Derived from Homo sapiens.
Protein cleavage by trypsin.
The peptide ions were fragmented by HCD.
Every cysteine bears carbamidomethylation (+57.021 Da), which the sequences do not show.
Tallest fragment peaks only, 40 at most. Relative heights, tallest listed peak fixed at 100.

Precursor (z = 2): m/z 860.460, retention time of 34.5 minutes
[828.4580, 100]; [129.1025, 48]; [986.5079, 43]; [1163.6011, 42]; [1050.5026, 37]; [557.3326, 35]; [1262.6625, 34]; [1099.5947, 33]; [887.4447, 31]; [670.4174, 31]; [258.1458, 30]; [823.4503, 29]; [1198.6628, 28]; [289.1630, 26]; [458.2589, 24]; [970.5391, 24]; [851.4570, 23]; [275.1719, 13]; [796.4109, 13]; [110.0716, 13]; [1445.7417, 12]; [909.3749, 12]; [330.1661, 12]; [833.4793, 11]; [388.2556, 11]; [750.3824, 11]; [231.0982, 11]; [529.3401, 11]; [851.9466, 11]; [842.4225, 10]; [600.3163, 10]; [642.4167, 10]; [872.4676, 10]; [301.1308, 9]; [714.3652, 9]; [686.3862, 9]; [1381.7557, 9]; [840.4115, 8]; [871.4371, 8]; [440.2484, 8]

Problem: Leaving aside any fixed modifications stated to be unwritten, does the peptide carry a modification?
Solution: Yes. Modification list: oxidation on M10.

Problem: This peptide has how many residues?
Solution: Residues: 15.

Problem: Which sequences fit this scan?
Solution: KTEVVIYHGM[+15.9949]SALQK
Estimated probability: 99%

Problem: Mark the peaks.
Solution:
  110.0716 H immonium
  129.1025 y1-H2O
  231.0982 int. TE
  258.1458 y2-NH3
  275.1719 y2
  301.1308 int. YH
  330.1661 int. TEV
  388.2556 y3
  440.2484 b4-H2O
  458.2589 b4
  557.3326 b5
  642.4167 a6
  670.4174 b6
  686.3862 y7-CH4SO
  714.3652 b13-H2O++
  750.3824 y7
  796.4109 y14++
  828.4580 precursor-CH4SO++
  833.4793 b7
  851.4570 precursor-H2O++
  851.9466 precursor-NH3++
  887.4447 y8
  970.5391 b8
  986.5079 y9-CH4SO
  1050.5026 y9
  1099.5947 y10-CH4SO
  1163.6011 y10
  1198.6628 y11-CH4SO
  1262.6625 y11
  1381.7557 b13-CH4SO
  1445.7417 b13

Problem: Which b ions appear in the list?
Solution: b4, b5, b6, b7, b8 and b13.